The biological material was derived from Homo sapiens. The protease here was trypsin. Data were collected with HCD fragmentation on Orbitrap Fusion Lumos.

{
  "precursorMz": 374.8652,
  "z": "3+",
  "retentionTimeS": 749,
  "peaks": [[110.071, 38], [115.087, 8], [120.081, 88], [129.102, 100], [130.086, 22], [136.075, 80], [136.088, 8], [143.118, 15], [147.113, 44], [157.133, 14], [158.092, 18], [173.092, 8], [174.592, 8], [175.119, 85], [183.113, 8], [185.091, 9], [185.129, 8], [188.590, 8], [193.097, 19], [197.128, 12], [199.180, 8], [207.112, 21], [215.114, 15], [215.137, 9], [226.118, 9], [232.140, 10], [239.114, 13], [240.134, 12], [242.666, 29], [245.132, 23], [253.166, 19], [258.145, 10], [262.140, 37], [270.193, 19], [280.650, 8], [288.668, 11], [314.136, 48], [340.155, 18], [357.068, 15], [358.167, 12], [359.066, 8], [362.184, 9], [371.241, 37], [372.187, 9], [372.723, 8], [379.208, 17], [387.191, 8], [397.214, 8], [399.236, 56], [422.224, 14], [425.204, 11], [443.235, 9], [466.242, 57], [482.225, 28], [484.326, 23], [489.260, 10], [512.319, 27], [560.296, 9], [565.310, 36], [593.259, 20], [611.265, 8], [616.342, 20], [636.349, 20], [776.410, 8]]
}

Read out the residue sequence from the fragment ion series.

Charge 3+ and m/z 374.8652 put the neutral mass of the precursor at 1121.574 Da.

y ladder from the C-terminus, baseline water + proton = 19.018:
y1 147.113: +128.095 = K
y2 262.140: +115.027 = D
y3 425.204: +163.064 = Y
y4 482.225: +57.021 = G
y5 611.265: +129.040 = E
The whole peptide (MH+) lies 511.32 above the last y ion, matching a gap, left open

With a proton (1.007) as the starting point, the b ladder from the N-terminus reads:
b2 270.193: +269.186 = a gap that may be L/I + R (this step gives no order)
b3 399.236: +129.043 = E
b4 512.319: +113.083 = L/I

These singly charged ions give only part of the sequence: {269.186}ELEGYDK. L = Leu or Ile.

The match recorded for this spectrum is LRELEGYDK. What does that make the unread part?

269.186: LR, 269.185 by calculation
Peptide mass: 1121.572 Da (calculated).

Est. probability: 99%
Ions assigned: y1 147.113 | y2 262.140 | y3 425.204 | y4 482.225 | y5 611.265 | b2 270.193 | b3 399.236 | b4 512.319 | y1-H2O 129.102 | y1-NH3 130.086 | y5-H2O 593.259 | b2-NH3 253.166 | b7-H2O++ 422.224 | a3 371.241 | a4 484.326 | immonium Y 136.075